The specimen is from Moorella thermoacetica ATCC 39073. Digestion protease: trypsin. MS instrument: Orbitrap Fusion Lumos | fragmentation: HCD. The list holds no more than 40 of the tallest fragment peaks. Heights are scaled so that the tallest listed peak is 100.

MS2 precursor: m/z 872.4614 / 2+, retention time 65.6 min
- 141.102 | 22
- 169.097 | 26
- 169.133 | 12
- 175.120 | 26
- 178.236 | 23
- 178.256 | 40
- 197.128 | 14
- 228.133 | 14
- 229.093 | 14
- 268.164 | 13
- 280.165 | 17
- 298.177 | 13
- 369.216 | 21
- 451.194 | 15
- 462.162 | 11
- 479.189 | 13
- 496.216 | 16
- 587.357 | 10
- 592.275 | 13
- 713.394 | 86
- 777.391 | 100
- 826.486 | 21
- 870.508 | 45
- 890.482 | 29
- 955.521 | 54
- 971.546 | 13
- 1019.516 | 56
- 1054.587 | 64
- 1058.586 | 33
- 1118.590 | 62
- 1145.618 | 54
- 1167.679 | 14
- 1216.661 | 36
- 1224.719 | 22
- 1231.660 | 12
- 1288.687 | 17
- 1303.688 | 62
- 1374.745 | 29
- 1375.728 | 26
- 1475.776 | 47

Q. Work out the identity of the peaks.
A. 175.120: y1+ | 777.391: y7+ | 890.482: y8+ | 1019.516: y9+ | 1118.590: y10+ | 1231.660: y11+ | 1288.687: y12+ | 228.133: b2+ | 713.394: y7-CH4SO+ | 955.521: y9-CH4SO+ | 1054.587: y10-CH4SO+ | 496.216: b5-NH3+

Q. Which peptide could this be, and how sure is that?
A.
1. INNNGLVEIPM(ox)GTSLR [0.99]